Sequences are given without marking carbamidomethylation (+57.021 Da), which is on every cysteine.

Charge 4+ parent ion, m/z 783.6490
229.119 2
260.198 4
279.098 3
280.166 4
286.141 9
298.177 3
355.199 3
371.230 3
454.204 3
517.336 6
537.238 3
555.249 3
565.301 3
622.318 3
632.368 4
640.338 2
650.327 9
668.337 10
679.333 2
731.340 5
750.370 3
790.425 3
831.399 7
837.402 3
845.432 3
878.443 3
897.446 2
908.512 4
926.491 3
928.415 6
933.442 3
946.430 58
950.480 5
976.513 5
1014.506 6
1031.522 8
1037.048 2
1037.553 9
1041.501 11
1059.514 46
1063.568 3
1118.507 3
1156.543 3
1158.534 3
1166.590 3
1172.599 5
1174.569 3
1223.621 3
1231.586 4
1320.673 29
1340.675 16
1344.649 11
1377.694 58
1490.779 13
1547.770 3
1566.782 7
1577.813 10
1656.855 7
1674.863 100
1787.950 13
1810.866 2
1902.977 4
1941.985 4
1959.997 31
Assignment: NTHTTLYDLIGDLPSIGPGEEYIDKELK
Est. probability: 99%
Matched intensity: 84%
Bond coverage: 21 of 27
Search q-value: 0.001
Protein match: Cytosine-specific methyltransferase (HWQ14_02120, A0A7H8UAQ8)
Residues the ladder does not order: N1-T4, Y22-I23, K25-E26, L27-K28
Ion assignments:
mz,ion
229.119,internal DL
260.198,y2
279.098,internal YD
280.166,internal LPS-H2O
286.141,internal IGD
298.177,internal LPS
355.199,internal PSIG
371.230,y3-H2O
454.204,b4
517.336,y4
537.238,b5-H2O
555.249,b5
632.368,y5
650.327,b6-H2O
668.337,b6
831.399,b7
908.512,y7
928.415,b8-H2O
946.430,b8
1031.522,a9
1037.048,y19 2+
1037.553,y8
1041.501,b9-H2O
1059.514,b9
1166.590,y9
1172.599,b10
1223.621,y10
1320.673,y11
1344.649,b12
1377.694,y12
1490.779,y13
1577.813,y14
1656.855,y15-H2O
1674.863,y15
1787.950,y16
1902.977,y17
1941.985,y18-H2O
1959.997,y18

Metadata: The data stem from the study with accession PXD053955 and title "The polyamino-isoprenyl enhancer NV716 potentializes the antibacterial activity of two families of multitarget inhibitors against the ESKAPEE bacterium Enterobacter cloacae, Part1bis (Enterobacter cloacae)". Species: Enterobacter cloacae. Sample details: strain: ATCC 23355; material: cell lysate; extract: streptavidin enrichment of click-labelled proteins. Protease: trypsin. Recorded on Q Exactive Plus. Processing: isotope clusters collapsed and converted to charge 1; other peaks left as measured.